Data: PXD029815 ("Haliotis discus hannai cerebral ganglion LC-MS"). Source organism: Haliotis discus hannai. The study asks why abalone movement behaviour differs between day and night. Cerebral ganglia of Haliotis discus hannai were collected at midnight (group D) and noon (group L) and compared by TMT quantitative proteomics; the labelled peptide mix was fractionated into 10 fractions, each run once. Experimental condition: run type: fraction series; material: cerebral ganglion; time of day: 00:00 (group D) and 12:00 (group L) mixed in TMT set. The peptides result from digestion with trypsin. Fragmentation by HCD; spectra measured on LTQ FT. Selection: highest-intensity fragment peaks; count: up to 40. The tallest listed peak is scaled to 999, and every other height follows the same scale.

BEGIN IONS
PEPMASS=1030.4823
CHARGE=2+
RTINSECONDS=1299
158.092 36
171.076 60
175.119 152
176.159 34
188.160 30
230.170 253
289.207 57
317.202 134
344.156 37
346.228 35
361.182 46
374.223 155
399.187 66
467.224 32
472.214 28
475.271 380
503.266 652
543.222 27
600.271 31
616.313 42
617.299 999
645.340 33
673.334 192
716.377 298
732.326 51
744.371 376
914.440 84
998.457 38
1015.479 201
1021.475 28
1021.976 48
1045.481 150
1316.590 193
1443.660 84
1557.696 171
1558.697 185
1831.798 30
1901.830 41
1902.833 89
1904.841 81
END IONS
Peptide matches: {"(tmt)-SGEP(ox)GAP(ox)GMP(ox)GLDGAQGER": "75%"}
Precursor neutral mass: 2058.950 Da
Assignments: 617.30 is y6 | 503.27 is b3 | 475.27 is a3 | 744.37 is b6 | 716.38 is a6 | 230.17 is intact tag | 1015.48 is y10 | 1316.59 is y13 | 673.33 is b5 | 1558.70 is y16 isotope | 1557.70 is y16 | 374.22 is b2 | 175.12 is y1 | 1045.48 is b9 | 317.20 is b1 | 914.44 is b8 | 1443.66 is b13 | 399.19 is int. P(ox)GLD | 171.08 is int. P(ox)G | 289.21 is a1 | 732.33 is y7 | 1021.98 is p-H2O++ isotope | 361.18 is y3 | 616.31 is b4 | 998.46 is y10-NH3 | 344.16 is y3-NH3 | 158.09 is y1-NH3 | 346.23 is a2 | 645.34 is a5 | 600.27 is y6-NH3 | 472.21 is y4-NH3 | 1021.48 is p-H2O++ | 543.22 is int. P(ox)GAP(ox)GM